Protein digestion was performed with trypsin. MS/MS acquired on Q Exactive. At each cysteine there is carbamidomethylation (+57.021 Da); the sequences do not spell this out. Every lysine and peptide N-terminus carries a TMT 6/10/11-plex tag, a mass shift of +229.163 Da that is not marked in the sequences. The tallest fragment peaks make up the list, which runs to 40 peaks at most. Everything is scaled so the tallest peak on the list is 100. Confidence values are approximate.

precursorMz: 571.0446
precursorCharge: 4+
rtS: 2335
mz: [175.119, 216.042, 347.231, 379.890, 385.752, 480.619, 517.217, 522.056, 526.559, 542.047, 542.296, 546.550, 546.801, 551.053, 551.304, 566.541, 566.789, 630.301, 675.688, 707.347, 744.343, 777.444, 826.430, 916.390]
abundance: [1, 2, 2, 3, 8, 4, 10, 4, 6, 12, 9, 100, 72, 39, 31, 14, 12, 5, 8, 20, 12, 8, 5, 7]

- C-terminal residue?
  Arginine, i.e. R.

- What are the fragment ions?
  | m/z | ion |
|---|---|
| 175.119 | y1 |
| 216.042 | imm(Y(ph)) |
| 379.890 | b5+++ |
| 385.752 | b3-H3PO4++ |
| 517.217 | y3 |
| 546.550 | parent-H3PO4++++ |
| 546.801 | parent-H3PO4++++ M+1 |
| 566.541 | parent-H2O++++ |
| 566.789 | parent-NH3++++ |
| 630.301 | y4 |
| 707.347 | y11++ |
| 744.343 | y5 |
| 777.444 | b10-H3PO4++ |
| 826.430 | b10++ |
| 916.390 | y7 |

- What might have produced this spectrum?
  KNS[Phospho]LRVEGDNIY[Phospho]VR (0.99)

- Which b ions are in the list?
  b5 and b10.

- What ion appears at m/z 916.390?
  m/z 916.390 is y7: the last 7 residues (GDNIYVR), charge 1+.

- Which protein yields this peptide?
  Band 4.1-like protein 2 (EPB41L2, O43491), residues 612 to 625.